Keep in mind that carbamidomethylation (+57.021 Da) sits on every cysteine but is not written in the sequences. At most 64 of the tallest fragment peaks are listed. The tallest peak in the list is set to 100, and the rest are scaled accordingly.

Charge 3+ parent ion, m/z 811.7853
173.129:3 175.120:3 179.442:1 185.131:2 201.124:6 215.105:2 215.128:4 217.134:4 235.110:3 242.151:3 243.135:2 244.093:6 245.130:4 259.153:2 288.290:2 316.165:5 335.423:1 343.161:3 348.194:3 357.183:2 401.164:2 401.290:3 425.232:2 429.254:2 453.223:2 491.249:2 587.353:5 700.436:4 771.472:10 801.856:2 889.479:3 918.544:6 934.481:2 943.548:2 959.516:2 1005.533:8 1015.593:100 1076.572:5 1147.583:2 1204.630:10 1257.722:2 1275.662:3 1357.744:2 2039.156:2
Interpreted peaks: {"y9": 1015.59, "y7": 771.47, "int. SI": 201.12, "y8": 918.54, "int. DQ": 244.09, "int. PFA": 316.17, "y5": 587.35, "int. PF-CO": 217.13, "y6": 700.44, "int. PF": 245.13, "int. FS": 235.11, "int. SIF": 348.19, "int. SI-CO": 173.13, "y3": 401.29, "y1": 175.12, "int. VDQ": 343.16, "b3": 242.15, "b10-H2O": 959.52, "int. PFAI": 429.25, "y12": 1357.74, "b2": 185.13, "int. VD": 215.11}
Candidates:
  AIGSSIFSTIVDQVPFAIADLLR (prob. 90%)
Modified residues: none | Precursor error: +1.1 ppm | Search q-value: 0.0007 | Source protein: Ribosomal RNA processing protein 1 homolog A (rrp1, A0A8M9QJV2) | Protein positions: 209-231 | Neutral mass: 2432.334 Da | Order not shown by the fragments: A1-I2, S4-V11, D12-V14, A19-D20

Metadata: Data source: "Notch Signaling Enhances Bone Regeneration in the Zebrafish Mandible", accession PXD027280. Species of origin: Danio rerio. Experimental condition: material: regenerating mandible tissue. Protease: trypsin. The instrument was Q Exactive HF. Where isotope peaks gave a fragment's charge, it was converted to its singly charged m/z.